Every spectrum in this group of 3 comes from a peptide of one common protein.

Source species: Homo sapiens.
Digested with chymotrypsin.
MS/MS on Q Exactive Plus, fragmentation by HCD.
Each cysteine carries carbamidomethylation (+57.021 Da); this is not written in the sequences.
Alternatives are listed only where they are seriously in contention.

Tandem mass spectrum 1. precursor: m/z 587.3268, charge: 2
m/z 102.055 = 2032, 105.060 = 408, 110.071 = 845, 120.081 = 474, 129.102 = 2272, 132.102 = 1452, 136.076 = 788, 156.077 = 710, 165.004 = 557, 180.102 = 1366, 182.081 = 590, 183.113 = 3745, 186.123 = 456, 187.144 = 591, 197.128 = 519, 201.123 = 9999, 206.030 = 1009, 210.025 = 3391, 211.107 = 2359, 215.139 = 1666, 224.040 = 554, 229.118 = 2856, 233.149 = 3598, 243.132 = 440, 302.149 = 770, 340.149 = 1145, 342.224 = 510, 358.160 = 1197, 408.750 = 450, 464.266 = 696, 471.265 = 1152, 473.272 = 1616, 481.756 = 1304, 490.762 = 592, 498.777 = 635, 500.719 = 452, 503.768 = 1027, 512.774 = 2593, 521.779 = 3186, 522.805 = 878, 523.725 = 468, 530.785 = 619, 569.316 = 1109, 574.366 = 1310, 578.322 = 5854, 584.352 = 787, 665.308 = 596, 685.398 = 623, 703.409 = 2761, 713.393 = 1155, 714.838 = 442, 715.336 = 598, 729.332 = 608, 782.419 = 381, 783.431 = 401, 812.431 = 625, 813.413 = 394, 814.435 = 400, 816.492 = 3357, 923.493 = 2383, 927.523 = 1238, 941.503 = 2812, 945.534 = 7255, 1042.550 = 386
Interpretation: EVELERGKTL, probability 99%
Interpreted peaks:
- 102.055: a1
- 132.102: y1
- 186.123: internal GK
- 201.123: a2
- 211.107: b2-H2O
- 215.139: y2-H2O
- 229.118: b2
- 233.149: y2
- 243.132: internal EL
- 340.149: b3-H2O
- 342.224: internal RGK
- 358.160: b3
- 408.750: y7++
- 464.266: y8-H2O++
- 471.265: internal ERGK
- 473.272: y8++
- 512.774: b9-H2O++
- 521.779: b9++
- 522.805: y9++
- 574.366: y5
- 578.322: precursor-H2O++
- 685.398: y6-H2O
- 703.409: y6
- 813.413: b7
- 816.492: y7
- 923.493: b8-H2O
- 927.523: y8-H2O
- 941.503: b8
- 945.534: y8
- 1042.550: b9

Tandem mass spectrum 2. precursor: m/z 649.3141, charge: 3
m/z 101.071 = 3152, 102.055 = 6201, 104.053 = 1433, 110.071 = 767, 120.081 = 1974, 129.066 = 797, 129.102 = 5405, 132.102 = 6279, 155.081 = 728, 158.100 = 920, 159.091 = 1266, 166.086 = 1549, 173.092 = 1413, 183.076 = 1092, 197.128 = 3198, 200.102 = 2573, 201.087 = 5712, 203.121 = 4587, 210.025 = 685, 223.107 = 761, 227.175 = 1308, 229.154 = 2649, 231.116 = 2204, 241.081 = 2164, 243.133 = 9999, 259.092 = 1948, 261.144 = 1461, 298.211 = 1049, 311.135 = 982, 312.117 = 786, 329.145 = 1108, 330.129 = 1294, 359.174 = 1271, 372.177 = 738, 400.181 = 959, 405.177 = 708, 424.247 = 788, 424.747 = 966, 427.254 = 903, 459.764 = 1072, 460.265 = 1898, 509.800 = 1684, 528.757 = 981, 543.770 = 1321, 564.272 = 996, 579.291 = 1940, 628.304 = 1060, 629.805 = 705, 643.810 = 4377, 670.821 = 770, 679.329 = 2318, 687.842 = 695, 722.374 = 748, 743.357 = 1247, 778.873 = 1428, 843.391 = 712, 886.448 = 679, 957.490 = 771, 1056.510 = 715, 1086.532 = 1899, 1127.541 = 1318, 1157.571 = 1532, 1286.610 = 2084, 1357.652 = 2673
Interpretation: MVQNGLSRAEAEAQAEEL, probability 99%
Interpreted peaks:
- 101.071: Imm-Q
- 102.055: Imm-E
- 104.053: Imm-M
- 132.102: y1
- 173.092: internal AE-CO
- 183.076: internal AE-H2O
- 200.102: internal AQ
- 201.087: internal AE
- 203.121: a2
- 231.116: b2
- 241.081: internal EE-H2O
- 243.133: y2-H2O
- 259.092: internal EE
- 261.144: y2
- 311.135: internal EAQ-H2O
- 312.117: internal EAE-H2O
- 329.145: internal EAQ
- 330.129: internal EAE
- 359.174: b3
- 372.177: y3-H2O
- 400.181: internal AEAQ
- 543.770: b10++
- 579.291: b11++
- 643.810: b12++
- 670.821: b13-NH3++
- 679.329: b13++
- 743.357: b14++
- 778.873: b15++
- 843.391: b16++
- 886.448: b8
- 957.490: b9
- 1086.532: b10
- 1157.571: b11
- 1286.610: b12
- 1357.652: b13

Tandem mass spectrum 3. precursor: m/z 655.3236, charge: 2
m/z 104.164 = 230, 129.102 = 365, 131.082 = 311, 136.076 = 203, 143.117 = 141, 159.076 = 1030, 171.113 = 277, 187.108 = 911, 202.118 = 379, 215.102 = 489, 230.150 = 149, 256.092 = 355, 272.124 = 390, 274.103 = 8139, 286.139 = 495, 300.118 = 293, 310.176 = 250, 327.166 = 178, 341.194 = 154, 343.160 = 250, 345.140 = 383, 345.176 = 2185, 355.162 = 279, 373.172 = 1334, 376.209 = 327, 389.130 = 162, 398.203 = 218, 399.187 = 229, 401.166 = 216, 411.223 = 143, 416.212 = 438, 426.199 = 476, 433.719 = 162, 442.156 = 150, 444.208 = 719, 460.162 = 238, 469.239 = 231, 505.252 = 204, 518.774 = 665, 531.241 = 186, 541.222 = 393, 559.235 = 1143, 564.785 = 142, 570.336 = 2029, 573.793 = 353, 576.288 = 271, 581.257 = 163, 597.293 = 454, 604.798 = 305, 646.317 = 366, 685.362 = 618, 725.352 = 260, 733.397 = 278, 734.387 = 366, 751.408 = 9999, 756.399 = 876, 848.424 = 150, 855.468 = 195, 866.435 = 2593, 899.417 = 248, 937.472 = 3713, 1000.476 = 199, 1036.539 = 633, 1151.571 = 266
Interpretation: TGDVADPSRTKY, probability 99%
Interpreted peaks:
- 131.082: a2
- 136.076: Imm-Y
- 143.117: internal VA-CO
- 159.076: b2
- 171.113: internal VA
- 187.108: internal DV-CO
- 215.102: internal DV
- 230.150: internal TK
- 256.092: b3-H2O
- 272.124: internal GDV
- 274.103: b3
- 286.139: internal DVA
- 300.118: internal DPS
- 310.176: y2
- 341.194: internal PSR
- 343.160: internal GDVA
- 345.176: a4
- 355.162: b4-H2O
- 373.172: b4
- 376.209: y6++
- 401.166: internal DVAD
- 411.223: y3
- 416.212: a5
- 426.199: b5-H2O
- 433.719: y7++
- 444.208: b5
- 469.239: y8++
- 518.774: y9++
- 531.241: a6
- 541.222: b6-H2O
- 559.235: b6
- 564.785: b11++
- 570.336: internal PSRTK
- 576.288: y10++
- 604.798: y11++
- 646.317: precursor-H2O++
- 733.397: y6-H2O
- 734.387: y6-NH3
- 751.408: y6
- 848.424: y7-H2O
- 866.435: y7
- 899.417: b9
- 937.472: y8
- 1000.476: b10
- 1036.539: y9
- 1151.571: y10

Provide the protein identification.
Pyruvate carboxylase, mitochondrial (PC, P11498).

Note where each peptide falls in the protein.
TGDVADPSRTKY (707-718), MVQNGLSRAEAEAQAEEL (921-938), EVELERGKTL (1049-1058).

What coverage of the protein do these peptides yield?
They account for 40 of the protein's 1178 residues (3%).